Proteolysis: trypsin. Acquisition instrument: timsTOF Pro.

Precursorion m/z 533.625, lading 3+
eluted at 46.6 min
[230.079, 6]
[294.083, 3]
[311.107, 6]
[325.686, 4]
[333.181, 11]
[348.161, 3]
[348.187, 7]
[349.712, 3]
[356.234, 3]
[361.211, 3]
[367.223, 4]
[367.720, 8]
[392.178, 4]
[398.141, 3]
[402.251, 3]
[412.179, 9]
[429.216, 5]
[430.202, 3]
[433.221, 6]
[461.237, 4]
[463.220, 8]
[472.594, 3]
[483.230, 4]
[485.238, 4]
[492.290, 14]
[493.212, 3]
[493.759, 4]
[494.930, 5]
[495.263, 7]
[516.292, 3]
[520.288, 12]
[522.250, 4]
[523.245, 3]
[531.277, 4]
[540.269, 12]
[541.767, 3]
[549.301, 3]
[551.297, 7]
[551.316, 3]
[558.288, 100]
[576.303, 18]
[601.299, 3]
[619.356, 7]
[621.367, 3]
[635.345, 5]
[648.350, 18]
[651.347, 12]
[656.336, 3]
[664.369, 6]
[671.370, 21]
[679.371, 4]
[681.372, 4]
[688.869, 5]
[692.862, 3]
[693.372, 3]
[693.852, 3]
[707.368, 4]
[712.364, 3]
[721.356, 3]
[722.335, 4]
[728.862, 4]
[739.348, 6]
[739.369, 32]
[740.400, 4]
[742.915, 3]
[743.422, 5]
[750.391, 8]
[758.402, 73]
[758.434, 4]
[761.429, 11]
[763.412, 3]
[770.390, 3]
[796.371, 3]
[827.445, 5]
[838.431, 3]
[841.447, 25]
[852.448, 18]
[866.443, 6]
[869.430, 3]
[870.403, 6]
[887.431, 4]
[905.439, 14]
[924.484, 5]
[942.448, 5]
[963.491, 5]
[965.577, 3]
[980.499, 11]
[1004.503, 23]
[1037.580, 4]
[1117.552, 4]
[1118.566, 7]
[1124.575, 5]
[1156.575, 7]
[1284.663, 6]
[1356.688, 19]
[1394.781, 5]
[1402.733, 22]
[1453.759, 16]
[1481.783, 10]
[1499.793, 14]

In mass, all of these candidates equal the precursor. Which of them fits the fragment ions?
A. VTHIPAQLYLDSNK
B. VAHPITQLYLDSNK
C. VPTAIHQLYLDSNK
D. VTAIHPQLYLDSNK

The answer is C. Totals of matched b and y ions: 9 for A, 9 for B, 12 for C and 9 for D.

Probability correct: 99%
Matched peaks:
348.187 y3
463.220 y4
576.303 y5
739.369 y6
852.448 y7
980.499 y8
1117.552 y9
651.347 y11^2
1402.733 y12
1499.793 y13
750.391 y13^2
619.356 b6
558.288 y5-H2O
721.356 y6-H2O
722.335 y6-NH3
963.491 y8-NH3
1284.663 y11-NH3
692.862 y12-H2O^2
1481.783 y13-H2O
492.290 internal-IHQL
520.288 internal-PTAIH
648.350 internal-PTAIHQ